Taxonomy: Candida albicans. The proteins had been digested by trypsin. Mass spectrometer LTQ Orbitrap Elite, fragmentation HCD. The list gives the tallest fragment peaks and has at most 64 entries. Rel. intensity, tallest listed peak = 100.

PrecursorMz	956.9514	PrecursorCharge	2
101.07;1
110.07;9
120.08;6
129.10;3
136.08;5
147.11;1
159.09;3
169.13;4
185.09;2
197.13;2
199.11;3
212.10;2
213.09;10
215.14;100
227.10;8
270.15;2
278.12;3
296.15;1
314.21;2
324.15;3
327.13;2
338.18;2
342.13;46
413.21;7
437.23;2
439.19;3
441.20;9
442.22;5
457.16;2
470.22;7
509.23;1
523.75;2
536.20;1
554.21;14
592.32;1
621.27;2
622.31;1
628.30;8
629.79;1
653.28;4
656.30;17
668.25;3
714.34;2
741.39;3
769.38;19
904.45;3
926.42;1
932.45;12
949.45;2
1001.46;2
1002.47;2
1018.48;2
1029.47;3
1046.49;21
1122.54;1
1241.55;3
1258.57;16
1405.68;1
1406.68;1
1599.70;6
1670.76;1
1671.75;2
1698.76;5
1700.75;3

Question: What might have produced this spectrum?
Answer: FGQHWIYNPDPEDVPV
Conf.: confident

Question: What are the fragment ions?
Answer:
215.14: y2+
314.21: y3+
470.22: b4+
656.30: b5+
769.38: b6+
932.45: b7+
1046.49: b8+
523.75: b8++
1258.57: b10+
629.79: b10++
1599.70: b13+
1698.76: b14+
197.13: y2-H2O+
1029.47: b8-NH3+
1241.55: b10-NH3+
621.27: b10-NH3++
442.22: a4+
628.30: a5+
741.39: a6+
904.45: a7+
185.09: internal-PD-CO
199.11: internal-PE-CO
212.10: internal-NP
213.09: internal-PD
227.10: internal-PE
278.12: internal-YN
327.13: internal-NPD
342.13: internal-DPE
437.23: internal-HWI
439.19: internal-PDPE
441.20: internal-PEDV
457.16: internal-DPED
509.23: internal-GQHW
554.21: internal-PDPED
653.28: internal-PDPEDV
101.07: imm Q
110.07: imm H
120.08: imm F
136.08: imm Y
159.09: imm W

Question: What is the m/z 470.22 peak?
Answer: The ion b4+ accounts for m/z 470.22: the first 4 residues (FGQH), charge 1+.

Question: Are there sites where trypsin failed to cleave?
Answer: None were missed.